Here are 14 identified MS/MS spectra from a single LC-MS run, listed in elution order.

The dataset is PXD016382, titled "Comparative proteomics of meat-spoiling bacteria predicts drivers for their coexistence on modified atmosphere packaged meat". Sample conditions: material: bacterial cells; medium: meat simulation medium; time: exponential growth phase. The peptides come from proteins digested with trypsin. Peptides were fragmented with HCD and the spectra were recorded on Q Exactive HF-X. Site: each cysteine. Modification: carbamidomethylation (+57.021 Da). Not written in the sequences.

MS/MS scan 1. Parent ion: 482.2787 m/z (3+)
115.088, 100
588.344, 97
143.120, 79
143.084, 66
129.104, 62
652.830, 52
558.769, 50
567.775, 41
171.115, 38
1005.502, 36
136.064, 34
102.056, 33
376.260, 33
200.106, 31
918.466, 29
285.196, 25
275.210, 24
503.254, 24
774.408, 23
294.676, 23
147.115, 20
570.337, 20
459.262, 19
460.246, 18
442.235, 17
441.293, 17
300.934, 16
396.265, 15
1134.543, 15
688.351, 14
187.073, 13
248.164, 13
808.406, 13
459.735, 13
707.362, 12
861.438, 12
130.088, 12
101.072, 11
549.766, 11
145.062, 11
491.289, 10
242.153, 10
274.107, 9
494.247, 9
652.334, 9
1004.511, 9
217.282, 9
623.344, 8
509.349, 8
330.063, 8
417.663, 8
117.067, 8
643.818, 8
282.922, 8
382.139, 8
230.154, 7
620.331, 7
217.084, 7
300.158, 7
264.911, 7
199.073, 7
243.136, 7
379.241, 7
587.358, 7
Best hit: KAPVLQTSTEDKK
Match probability: 90%
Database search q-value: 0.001
Peaks accounted for: [(147.115, "y1"), (275.210, "y2"), (620.331, "y5"), (707.362, "y6"), (808.406, "y7"), (623.344, "y11^2"), (396.265, "b4"), (509.349, "b5"), (129.104, "y1-H2O"), (130.088, "y1-NH3"), (918.466, "y8-H2O"), (459.735, "y8-H2O^2"), (379.241, "b4-NH3"), (101.072, "imm. Q"), (102.056, "imm. E")]

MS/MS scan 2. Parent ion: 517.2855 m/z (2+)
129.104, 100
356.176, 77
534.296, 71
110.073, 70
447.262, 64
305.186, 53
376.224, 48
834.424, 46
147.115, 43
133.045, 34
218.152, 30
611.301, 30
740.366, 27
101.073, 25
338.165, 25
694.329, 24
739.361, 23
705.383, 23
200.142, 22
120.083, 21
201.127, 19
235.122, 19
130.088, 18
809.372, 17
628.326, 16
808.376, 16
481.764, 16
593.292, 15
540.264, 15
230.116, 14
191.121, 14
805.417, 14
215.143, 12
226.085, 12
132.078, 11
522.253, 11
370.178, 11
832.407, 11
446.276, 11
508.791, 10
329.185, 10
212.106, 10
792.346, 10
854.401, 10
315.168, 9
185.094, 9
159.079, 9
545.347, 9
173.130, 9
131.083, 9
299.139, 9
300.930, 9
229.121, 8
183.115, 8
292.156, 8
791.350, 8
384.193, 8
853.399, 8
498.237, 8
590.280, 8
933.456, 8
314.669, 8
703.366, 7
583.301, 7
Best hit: AKECVITGR
Match probability: 90%
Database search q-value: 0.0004
Peaks accounted for: [(446.276, "y4"), (545.347, "y5"), (705.383, "y6"), (834.424, "y7"), (481.764, "y8^2"), (200.142, "b2"), (329.185, "b3"), (183.115, "b2-NH3"), (133.045, "imm. C(cam)")]

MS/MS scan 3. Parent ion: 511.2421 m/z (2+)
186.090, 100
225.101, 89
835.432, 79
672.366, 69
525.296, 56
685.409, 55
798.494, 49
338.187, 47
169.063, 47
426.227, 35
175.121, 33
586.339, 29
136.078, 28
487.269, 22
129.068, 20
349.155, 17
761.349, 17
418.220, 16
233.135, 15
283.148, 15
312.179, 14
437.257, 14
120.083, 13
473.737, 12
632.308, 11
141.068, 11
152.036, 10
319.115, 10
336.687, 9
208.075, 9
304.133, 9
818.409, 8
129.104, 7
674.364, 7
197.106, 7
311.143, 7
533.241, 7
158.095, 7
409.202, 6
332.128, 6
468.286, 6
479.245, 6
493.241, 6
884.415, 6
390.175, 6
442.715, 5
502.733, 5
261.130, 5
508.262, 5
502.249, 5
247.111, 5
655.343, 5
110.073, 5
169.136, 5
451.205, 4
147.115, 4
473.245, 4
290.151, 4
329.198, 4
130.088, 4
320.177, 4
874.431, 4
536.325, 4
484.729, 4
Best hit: M(+15.99)LEVNEDR
Match probability: 90%
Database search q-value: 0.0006
Peaks accounted for: [(175.121, "y1"), (290.151, "y2"), (533.241, "y4"), (632.308, "y5"), (761.349, "y6"), (874.431, "y7"), (261.130, "b2"), (390.175, "b3"), (158.095, "y1-NH3"), (233.135, "a2"), (479.245, "p-CH4SO^2"), (502.733, "p-NH3^2")]
Probable co-eluting peptide: SHIVVGTPGR (2+), giving b2 225.101, y3 329.198, b3 338.187, b4 437.257, y5 487.269, b5 536.325, y6 586.339, y7 685.409, y8 798.494

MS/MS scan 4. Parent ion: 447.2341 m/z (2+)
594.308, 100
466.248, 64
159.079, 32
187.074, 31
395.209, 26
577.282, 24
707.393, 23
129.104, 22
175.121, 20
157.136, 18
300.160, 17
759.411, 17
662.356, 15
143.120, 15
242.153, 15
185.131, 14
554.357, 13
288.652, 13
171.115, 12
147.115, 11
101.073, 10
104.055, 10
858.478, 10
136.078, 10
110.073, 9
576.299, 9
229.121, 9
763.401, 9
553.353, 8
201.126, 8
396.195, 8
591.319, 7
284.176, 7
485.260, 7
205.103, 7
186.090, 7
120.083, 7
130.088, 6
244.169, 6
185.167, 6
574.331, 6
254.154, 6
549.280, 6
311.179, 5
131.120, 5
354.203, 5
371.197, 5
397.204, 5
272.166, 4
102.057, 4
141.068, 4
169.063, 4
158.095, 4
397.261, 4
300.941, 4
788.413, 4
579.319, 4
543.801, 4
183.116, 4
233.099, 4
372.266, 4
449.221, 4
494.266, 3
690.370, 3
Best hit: DAIQAGYR
Match probability: 99%
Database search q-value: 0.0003
Peaks accounted for: [(175.121, "y1"), (395.209, "y3"), (466.248, "y4"), (594.308, "y5"), (707.393, "y6"), (354.203, "y6^2"), (187.074, "b2"), (300.160, "b3"), (158.095, "y1-NH3"), (449.221, "y4-NH3"), (577.282, "y5-NH3"), (690.370, "y6-NH3"), (169.063, "b2-H2O"), (159.079, "a2"), (272.166, "a3"), (157.136, "int(AI-CO)"), (185.131, "int(AI)"), (242.153, "int(IQ)"), (101.073, "imm. Q"), (136.078, "imm. Y")]

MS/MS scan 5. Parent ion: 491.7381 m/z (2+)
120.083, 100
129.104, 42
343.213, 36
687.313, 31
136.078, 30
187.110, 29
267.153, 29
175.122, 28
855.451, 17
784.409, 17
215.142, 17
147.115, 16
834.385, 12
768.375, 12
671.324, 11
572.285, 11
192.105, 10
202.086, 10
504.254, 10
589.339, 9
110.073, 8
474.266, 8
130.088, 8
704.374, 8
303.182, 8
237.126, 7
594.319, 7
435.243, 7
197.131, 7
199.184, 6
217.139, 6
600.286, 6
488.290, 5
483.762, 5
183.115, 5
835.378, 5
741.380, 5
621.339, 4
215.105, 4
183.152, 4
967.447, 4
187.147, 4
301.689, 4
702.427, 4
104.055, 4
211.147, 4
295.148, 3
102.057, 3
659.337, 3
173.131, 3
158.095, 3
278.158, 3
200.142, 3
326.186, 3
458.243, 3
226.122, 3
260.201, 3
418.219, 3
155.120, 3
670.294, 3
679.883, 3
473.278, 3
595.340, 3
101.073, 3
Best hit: FFDNDPAR with an M+1 precursor
Match probability: 85%
Peaks accounted for: [(175.122, "y1"), (343.213, "y3"), (458.243, "y4"), (572.285, "y5"), (687.313, "y6"), (834.385, "y7"), (295.148, "b2"), (158.095, "y1-NH3"), (326.186, "y3-NH3"), (670.294, "y6-NH3"), (267.153, "a2"), (120.083, "imm. F")]
Probable co-eluting peptide: KALAFYDR (2+), giving b2 200.142, y4 600.286, y5 671.324, y6 784.409, y7 855.451

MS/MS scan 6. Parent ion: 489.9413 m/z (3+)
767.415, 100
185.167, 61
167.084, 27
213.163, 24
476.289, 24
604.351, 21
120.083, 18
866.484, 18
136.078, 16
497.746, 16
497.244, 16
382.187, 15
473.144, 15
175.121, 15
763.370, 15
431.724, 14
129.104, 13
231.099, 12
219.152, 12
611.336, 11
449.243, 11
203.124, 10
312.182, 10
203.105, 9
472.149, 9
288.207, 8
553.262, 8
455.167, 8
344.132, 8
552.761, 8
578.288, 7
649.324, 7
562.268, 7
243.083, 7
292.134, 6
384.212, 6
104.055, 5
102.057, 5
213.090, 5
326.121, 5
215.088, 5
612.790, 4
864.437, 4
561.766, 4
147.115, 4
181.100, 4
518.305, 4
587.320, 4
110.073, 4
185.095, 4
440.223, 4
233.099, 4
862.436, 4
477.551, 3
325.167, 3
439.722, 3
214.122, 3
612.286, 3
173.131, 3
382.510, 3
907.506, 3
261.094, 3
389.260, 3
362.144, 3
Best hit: FVADKGELKEFGK
Match probability: 90%
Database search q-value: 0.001
Peaks accounted for: [(147.115, "y1"), (907.506, "y8"), (518.305, "y9^2"), (611.336, "y11^2"), (219.152, "a2"), (120.083, "imm. F")]

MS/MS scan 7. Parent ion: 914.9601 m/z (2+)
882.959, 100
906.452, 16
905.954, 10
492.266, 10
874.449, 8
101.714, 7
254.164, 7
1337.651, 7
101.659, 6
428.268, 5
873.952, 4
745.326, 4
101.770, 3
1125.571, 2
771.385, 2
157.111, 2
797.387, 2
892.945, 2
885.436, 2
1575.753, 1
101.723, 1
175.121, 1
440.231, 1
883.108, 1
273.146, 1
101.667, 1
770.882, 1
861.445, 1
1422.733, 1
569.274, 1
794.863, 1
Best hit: RPGEEVENLTPDIM(+15.99)GR
Match probability: 90%
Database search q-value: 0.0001
Peaks accounted for: [(175.121, "y1"), (492.266, "y4"), (1575.753, "y14"), (254.164, "b2"), (440.231, "b4"), (569.274, "b5"), (797.387, "b7"), (1125.571, "b10"), (1337.651, "b12"), (157.111, "y1-H2O"), (428.268, "y4-CH4SO"), (882.959, "p-CH4SO^2"), (905.954, "p-H2O^2"), (906.452, "p-NH3^2")]

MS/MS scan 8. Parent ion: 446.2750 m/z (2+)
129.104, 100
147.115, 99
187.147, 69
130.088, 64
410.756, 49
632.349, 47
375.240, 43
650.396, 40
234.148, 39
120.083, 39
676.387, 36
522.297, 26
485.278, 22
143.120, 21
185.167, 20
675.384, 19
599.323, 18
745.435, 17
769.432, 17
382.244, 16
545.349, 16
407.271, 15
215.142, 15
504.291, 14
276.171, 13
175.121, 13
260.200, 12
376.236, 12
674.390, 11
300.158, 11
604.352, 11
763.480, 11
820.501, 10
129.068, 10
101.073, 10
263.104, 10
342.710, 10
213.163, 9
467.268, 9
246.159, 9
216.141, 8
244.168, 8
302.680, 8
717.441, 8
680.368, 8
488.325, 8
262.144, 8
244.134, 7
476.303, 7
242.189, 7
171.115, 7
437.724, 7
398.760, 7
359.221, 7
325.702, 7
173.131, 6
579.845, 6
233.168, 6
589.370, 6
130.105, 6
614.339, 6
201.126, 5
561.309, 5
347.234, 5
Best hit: AGLKDFIK
Match probability: 99%
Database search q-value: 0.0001
Peaks accounted for: [(147.115, "y1"), (260.200, "y2"), (407.271, "y3"), (522.297, "y4"), (650.396, "y5"), (325.702, "y5^2"), (763.480, "y6"), (382.244, "y6^2"), (820.501, "y7"), (410.756, "y7^2"), (129.068, "b2"), (485.278, "b5"), (632.349, "b6"), (745.435, "b7"), (129.104, "y1-H2O"), (130.088, "y1-NH3"), (242.189, "y2-H2O"), (504.291, "y4-H2O"), (467.268, "b5-H2O"), (614.339, "b6-H2O"), (101.073, "a2"), (604.352, "a6"), (717.441, "a7"), (143.120, "int(GL-CO)"), (171.115, "int(GL)"), (244.134, "int(KD)"), (263.104, "int(DF)"), (120.083, "imm. F")]

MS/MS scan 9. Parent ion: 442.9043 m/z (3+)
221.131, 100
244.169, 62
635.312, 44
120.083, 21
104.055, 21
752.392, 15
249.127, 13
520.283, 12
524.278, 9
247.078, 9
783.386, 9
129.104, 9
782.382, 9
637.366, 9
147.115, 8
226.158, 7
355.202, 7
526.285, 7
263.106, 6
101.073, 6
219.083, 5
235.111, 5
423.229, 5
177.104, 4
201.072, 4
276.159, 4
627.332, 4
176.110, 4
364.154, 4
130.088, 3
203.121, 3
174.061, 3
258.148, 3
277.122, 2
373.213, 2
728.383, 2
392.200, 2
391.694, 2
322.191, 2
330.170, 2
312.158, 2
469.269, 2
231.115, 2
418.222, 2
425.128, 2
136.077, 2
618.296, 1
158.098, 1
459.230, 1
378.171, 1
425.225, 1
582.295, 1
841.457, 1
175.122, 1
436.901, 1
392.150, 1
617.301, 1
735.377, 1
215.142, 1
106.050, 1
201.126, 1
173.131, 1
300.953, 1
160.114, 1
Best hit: QNDKLTTGFFR
Match probability: 90%
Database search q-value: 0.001
Peaks accounted for: [(175.122, "y1"), (322.191, "y2"), (526.285, "y4"), (627.332, "y5"), (728.383, "y6"), (841.457, "y7"), (235.111, "b4-NH3^2"), (582.295, "b5-NH3"), (101.073, "a1"), (436.901, "p-H2O^3"), (120.083, "imm. F")]
Probable co-eluting peptide: TFDFEPK (2+), giving y1 147.115, y2 244.169, b2 249.127, b3 364.154, y3 373.213, y4 520.283, y5 635.312, y6 782.382

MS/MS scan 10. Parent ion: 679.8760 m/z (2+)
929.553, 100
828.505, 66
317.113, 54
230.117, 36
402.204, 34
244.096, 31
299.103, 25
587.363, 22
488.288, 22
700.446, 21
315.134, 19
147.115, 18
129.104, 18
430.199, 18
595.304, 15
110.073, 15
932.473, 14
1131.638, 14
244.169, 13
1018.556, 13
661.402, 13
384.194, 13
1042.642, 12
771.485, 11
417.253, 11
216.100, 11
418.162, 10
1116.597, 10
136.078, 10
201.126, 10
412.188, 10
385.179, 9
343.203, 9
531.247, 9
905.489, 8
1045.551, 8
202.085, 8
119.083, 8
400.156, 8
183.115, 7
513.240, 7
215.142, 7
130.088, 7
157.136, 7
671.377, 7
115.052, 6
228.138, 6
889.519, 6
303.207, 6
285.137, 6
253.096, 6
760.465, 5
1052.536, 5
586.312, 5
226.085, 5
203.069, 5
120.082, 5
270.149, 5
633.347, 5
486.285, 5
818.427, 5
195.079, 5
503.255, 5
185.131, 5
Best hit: GGSDITGAIVANGVK
Match probability: 99%
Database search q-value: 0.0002
Peaks accounted for: [(147.115, "y1"), (303.207, "y3"), (417.253, "y4"), (488.288, "y5"), (587.363, "y6"), (700.446, "y7"), (771.485, "y8"), (828.505, "y9"), (929.553, "y10"), (1042.642, "y11"), (115.052, "b2"), (202.085, "b3"), (317.113, "b4"), (430.199, "b5"), (531.247, "b6"), (129.104, "y1-H2O"), (130.088, "y1-NH3"), (299.103, "b4-H2O"), (412.188, "b5-H2O"), (513.240, "b6-H2O"), (402.204, "a5"), (503.255, "a6"), (157.136, "int(AI-CO)"), (185.131, "int(AI)"), (203.069, "int(SD)"), (215.142, "int(IT)"), (230.117, "int(TGA)"), (343.203, "int(ITGA)")]

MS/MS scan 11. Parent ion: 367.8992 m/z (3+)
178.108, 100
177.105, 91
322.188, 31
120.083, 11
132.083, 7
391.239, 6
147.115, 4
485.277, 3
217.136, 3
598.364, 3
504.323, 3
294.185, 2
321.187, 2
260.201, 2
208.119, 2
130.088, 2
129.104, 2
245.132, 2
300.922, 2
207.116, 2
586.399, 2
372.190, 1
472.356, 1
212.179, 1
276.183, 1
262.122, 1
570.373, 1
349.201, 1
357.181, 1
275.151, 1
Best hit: KQDLILPFK
Match probability: 90%
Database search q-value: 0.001
Peaks accounted for: [(147.115, "y1"), (294.185, "y2"), (391.239, "y3"), (504.323, "y4"), (372.190, "b3"), (485.277, "b4"), (598.364, "b5"), (129.104, "y1-H2O"), (130.088, "y1-NH3"), (120.083, "imm. F")]

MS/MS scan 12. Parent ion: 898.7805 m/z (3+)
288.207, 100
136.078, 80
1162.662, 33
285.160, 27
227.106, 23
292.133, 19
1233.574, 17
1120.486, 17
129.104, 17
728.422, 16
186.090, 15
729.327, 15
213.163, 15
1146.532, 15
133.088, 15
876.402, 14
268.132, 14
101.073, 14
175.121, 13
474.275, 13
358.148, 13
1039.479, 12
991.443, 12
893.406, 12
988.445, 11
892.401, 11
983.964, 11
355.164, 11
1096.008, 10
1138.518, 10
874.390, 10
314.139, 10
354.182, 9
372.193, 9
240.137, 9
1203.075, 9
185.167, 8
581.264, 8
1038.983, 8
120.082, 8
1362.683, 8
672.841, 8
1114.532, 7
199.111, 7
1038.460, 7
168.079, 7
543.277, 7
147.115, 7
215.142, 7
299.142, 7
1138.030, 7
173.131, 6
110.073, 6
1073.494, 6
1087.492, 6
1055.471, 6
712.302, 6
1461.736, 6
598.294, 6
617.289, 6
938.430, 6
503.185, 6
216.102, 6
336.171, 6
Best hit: KIVCNLPYSGTEVLEDFGEHQMK
Match probability: 90%
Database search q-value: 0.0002
Peaks accounted for: [(147.115, "y1"), (543.277, "y4"), (876.402, "y7"), (991.443, "y8"), (1120.486, "y9"), (1233.574, "y10"), (617.289, "y10^2"), (983.964, "y17^2"), (728.422, "b6"), (1362.683, "b12"), (1461.736, "b13"), (129.104, "y1-H2O"), (672.841, "b12-H2O^2"), (101.073, "imm. Q"), (110.073, "imm. H"), (120.082, "imm. F"), (136.078, "imm. Y")]

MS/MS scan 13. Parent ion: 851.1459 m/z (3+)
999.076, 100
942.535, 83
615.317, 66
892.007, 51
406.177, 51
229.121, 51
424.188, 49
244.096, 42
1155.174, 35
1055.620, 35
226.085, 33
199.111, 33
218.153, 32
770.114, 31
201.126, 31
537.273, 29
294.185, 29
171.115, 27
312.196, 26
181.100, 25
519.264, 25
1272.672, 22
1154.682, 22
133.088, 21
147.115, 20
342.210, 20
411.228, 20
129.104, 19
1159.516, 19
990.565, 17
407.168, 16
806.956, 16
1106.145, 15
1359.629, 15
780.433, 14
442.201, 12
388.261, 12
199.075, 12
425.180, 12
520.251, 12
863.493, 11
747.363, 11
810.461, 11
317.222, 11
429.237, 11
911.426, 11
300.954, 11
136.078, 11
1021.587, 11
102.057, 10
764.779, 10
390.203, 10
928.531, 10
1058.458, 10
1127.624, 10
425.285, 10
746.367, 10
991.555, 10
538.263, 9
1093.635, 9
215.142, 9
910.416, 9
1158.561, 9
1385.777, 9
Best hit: ENPTILTGINLINHQITYQAVAK
Match probability: 99%
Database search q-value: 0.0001
Peaks accounted for: [(147.115, "y1"), (218.153, "y2"), (317.222, "y3"), (388.261, "y4"), (780.433, "y7"), (1021.587, "y9"), (1385.777, "y12"), (806.956, "y14^2"), (863.493, "y15^2"), (892.007, "y16^2"), (942.535, "y17^2"), (999.076, "y18^2"), (1055.620, "y19^2"), (1106.145, "y20^2"), (1154.682, "y21^2"), (770.114, "y21^3"), (244.096, "b2"), (442.201, "b4"), (129.104, "y1-H2O"), (201.126, "y2-NH3"), (990.565, "y18-NH3^2"), (226.085, "b2-H2O"), (424.188, "b4-H2O"), (537.273, "b5-H2O"), (538.263, "b5-NH3"), (102.057, "a1"), (171.115, "int(GI)"), (181.100, "int(PT-H2O)"), (199.111, "int(PT)"), (215.142, "int(TI)"), (294.185, "int(PTI-H2O)"), (312.196, "int(PTI)"), (136.078, "imm. Y"), (1155.174, "y21^2 isotope")]

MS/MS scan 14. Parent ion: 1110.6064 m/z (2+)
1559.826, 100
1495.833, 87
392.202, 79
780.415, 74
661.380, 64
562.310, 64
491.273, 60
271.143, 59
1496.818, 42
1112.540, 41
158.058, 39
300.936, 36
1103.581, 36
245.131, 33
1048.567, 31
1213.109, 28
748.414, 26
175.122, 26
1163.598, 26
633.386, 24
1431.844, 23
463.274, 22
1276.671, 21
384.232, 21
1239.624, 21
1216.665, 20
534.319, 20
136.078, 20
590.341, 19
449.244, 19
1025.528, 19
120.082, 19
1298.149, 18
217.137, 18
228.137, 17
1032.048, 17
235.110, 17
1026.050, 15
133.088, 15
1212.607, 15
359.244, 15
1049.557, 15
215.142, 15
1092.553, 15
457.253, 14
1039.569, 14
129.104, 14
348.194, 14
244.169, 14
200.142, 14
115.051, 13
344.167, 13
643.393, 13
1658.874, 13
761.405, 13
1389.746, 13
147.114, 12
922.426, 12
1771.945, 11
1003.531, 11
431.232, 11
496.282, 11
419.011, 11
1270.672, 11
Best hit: VAPFFVPM(+15.99)VIGNM(+15.99)AAGNIAIR
Match probability: 90%
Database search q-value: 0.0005
Peaks accounted for: [(175.122, "y1"), (359.244, "y3"), (643.393, "y6"), (1103.581, "y11"), (1216.665, "y12"), (1559.826, "y15"), (780.415, "y15^2"), (1658.874, "y16"), (562.310, "b5"), (661.380, "b6"), (1495.833, "y15-CH4SO"), (748.414, "y15-CH4SO^2"), (1270.672, "b12-H2O"), (633.386, "a6"), (344.167, "int(VPM(+15.99))"), (384.232, "int(VIGN)"), (392.202, "int(PFF)"), (457.253, "int(PM(+15.99)VI)"), (491.273, "int(PFFV)"), (120.082, "imm. F")]